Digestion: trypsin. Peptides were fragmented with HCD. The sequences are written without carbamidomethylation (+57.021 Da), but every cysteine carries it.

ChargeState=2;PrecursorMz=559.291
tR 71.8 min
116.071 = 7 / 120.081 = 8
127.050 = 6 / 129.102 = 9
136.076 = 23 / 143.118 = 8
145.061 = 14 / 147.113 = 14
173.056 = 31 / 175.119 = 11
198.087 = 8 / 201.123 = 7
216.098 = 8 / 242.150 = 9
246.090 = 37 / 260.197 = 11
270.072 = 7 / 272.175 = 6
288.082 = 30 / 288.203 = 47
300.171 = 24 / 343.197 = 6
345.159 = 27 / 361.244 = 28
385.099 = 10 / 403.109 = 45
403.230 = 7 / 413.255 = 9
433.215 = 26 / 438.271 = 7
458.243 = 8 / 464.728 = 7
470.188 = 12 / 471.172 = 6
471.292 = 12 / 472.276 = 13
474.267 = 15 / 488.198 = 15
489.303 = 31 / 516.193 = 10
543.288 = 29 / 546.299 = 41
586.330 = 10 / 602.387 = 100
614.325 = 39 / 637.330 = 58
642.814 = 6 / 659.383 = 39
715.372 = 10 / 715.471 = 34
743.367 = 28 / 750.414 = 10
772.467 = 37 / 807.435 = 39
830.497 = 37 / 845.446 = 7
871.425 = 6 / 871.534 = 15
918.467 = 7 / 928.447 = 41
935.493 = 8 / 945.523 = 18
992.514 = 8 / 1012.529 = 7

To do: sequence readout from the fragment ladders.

Precursor: m/z 559.291; charge: 2+; neutral mass: 1116.567 Da.

Reading the y ions from the C-terminus, with water plus a proton (19.018) as the start:
y1 147.113: +128.095 = K
y2 260.197: +113.084 = L/I
y3 361.244: +101.047 = T
y4 489.303: +128.059 = Q
y5 602.387: +113.084 = L/I
y6 715.471: +113.084 = L/I
y7 830.497: +115.026 = D
y8 945.523: +115.026 = D
Mass difference, last y ion to MH+: 172.05 = maybe D + G; order not shown

Take a proton (1.007) as the start and read the b series from the N-terminus:
b2 173.056: +172.049 = maybe D + G; order not shown
b3 288.082: +115.026 = D
b4 403.109: +115.027 = D
b5 516.193: +113.084 = L/I

Combined: [172.049 Da]DDLLQTLK. These steps give only the mass of each gap. L stands for leucine or isoleucine, which have the same mass.

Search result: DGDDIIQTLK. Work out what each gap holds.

172.049 = DG (calculated 172.048)
Its calculated mass is 1116.566 Da, and the precursor gives 1116.567.

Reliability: high, 99%
Annotation: 602.387 y5, 403.109 b4, 830.497 y7, 715.471 y6, 173.056 b2, 489.303 y4, 288.082 b3, 361.244 y3, 945.523 y8, 488.198 a5, 145.061 a2, 147.113 y1, 472.276 y4-NH3, 471.292 y4-H2O, 260.197 y2, 385.099 b4-H2O, 516.193 b5, 129.102 y1-H2O, 270.072 b3-H2O, 343.197 internal-IQT
Probably co-isolated: MNVLIIGSGGR (2+), giving 175.119 y1, 246.090 b2, 345.159 b3, 433.215 y5, 458.243 b4, 546.299 y6, 659.383 y7, 772.467 y8, 871.534 y9